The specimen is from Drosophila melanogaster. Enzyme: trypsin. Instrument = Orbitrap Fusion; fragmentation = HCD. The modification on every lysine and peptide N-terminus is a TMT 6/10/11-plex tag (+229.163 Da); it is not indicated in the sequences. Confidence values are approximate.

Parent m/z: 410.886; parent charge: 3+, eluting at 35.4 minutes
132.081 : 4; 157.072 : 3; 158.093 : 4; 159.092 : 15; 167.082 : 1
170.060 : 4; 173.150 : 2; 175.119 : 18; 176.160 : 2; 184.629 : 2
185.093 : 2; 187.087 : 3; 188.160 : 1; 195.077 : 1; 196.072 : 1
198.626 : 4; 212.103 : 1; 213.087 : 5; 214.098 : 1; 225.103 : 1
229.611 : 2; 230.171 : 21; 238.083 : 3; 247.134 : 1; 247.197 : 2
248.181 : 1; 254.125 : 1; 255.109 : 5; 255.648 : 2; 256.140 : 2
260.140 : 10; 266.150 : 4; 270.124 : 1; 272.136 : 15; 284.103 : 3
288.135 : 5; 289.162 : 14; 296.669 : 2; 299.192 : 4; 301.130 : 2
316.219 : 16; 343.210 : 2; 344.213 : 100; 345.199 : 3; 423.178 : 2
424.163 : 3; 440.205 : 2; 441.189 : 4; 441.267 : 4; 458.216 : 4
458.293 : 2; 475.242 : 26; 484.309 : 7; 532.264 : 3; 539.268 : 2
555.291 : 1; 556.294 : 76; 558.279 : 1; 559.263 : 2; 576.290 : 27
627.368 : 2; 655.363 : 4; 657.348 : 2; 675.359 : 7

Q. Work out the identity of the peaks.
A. 175.12 y1+, 289.16 y2+, 475.24 y3+, 576.29 y4+, 675.36 y5+, 344.21 b1+, 441.27 b2+, 556.29 b3+, 655.36 b4+, 158.09 y1-NH3+, 272.14 y2-NH3+, 458.22 y3-NH3+, 229.61 y3-NH3++, 558.28 y4-H2O+, 559.26 y4-NH3+, 657.35 y5-H2O+, 539.27 b3-NH3+, 316.22 a1+, 627.37 a4+, 185.09 internal PD-CO, 213.09 internal PD, 260.14 internal TW-CO, 270.12 internal TW-H2O, 288.14 internal TW, 301.13 internal WN, 159.09 imm. W, 230.17 tag ion

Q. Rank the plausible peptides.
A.
* NPDVTWNR - near certain, 99%

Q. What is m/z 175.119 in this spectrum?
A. m/z 175.119 corresponds to y1+, i.e. the last residue (R), charge 1+.

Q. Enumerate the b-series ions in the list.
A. b1, b2, b3 and b4.

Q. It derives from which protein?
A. GEO09626p1 (ND-MLRQ, Q8SYJ2), residues 40 to 47.